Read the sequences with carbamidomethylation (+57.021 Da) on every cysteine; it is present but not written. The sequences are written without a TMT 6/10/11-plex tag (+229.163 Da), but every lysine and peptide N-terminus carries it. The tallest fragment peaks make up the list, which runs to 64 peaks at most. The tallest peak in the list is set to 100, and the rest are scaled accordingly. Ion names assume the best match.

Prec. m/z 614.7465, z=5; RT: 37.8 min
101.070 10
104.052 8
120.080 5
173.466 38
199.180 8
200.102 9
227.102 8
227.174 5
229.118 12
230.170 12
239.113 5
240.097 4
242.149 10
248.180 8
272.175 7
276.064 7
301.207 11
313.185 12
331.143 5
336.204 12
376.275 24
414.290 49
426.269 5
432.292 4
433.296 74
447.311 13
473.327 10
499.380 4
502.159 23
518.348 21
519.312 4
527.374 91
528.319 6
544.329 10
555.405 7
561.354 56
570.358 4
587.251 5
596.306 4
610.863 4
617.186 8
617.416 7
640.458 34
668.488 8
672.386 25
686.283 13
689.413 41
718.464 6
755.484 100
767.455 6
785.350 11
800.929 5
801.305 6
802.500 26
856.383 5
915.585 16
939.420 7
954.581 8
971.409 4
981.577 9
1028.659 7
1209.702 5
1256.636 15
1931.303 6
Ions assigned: y1 +K at 376.275, y2 +G at 433.296, y3 +Q at 561.354, y4 +Q at 689.413, y5 +L at 802.500, y6 +L at 915.585, y7 +L at 1028.659, b1 +A at 301.207, b2 +L at 414.290, b3 +I at 527.374, b4 +I at 640.458, b5 +D at 755.484, b7 +PE at 981.577, b9 +CD at 1256.636, y3-NH3 at 544.329, y4-NH3 at 672.386, a3 at 499.380, int LI-CO at 199.180, int AQ at 200.102, int PE at 227.102, int LI at 227.174, int ID at 229.118, int QL at 242.149, int CD at 276.064, int AQL at 313.185, int MAQ at 331.143, int AQLL at 426.269, int DPEC at 502.159, int PECDIA at 686.283, Imm-Q at 101.070, Imm-M at 104.052, cleaved tag at 230.170
Sequence: ALIIDPECDIAVATMAQLLLQQGK
Chance of being right: 0.99
Calculated monoisotopic mass: 3068.7020 Da
Mass error: -1.9 ppm
Bond coverage: 14 of 23
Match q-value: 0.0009
Protein match: Mitochondrial import receptor subunit-like protein (CTHT_0062880, G0SE88)
Residues: 538-561
Species: Chaetomium thermophilum
Precursor neutral mass: 3068.696 Da
Order taken from the database: P6-E7, C8-D9, I10-Q17

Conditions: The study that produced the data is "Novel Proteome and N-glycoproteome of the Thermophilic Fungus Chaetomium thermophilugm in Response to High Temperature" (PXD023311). The sample material stems from Thermochaetoides thermophila. Experimental condition: strain: CGMCC 3.17990; material: mycelium; medium: CCM medium; time: 3 days growth; temperature: 30, 50 and 55 °C mixed in one TMT set; fraction: 16. The proteins were cleaved with trypsin. Fragmentation: HCD; instrument: Q Exactive Plus.